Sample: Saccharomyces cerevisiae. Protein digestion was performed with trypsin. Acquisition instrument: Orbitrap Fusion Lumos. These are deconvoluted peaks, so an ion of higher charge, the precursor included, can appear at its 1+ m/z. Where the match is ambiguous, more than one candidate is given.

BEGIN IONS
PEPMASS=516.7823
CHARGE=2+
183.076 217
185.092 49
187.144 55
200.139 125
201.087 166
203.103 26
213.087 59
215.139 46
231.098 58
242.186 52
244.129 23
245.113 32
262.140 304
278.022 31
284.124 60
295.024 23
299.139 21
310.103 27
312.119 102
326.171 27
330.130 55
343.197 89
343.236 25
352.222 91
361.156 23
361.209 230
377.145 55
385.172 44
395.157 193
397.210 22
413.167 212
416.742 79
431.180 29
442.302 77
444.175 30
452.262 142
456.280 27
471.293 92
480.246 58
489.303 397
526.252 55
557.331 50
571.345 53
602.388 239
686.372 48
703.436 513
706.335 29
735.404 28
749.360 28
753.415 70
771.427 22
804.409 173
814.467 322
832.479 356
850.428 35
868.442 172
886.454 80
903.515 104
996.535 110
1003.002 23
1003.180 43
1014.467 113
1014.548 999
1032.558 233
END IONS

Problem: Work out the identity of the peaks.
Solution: 262.140 is y2, 361.209 is y3, 489.303 is y4, 602.388 is y5, 703.436 is y6, 352.222 is y6 2+, 832.479 is y7, 416.742 is y7 2+, 903.515 is y8, 452.262 is y8 2+, 201.087 is b2, 330.130 is b3, 431.180 is b4, 771.427 is b7, 886.454 is b8, 244.129 is y2-H2O, 245.113 is y2-NH3, 343.197 is y3-H2O, 471.293 is y4-H2O, 814.467 is y7-H2O, 183.076 is b2-H2O, 312.119 is b3-H2O, 413.167 is b4-H2O, 526.252 is b5-H2O, 753.415 is b7-H2O, 868.442 is b8-H2O, 1032.558 is precursor, 187.144 is TI-CO internal, 203.103 is ET-CO internal, 213.087 is ET-H2O internal, 215.139 is TI internal, 231.098 is ET internal, 242.186 is IK internal, 343.236 is TIK internal, 442.302 is TIKV internal, 456.280 is IKVD internal

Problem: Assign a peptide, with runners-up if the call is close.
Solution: EAETIKVDK, probability 0.99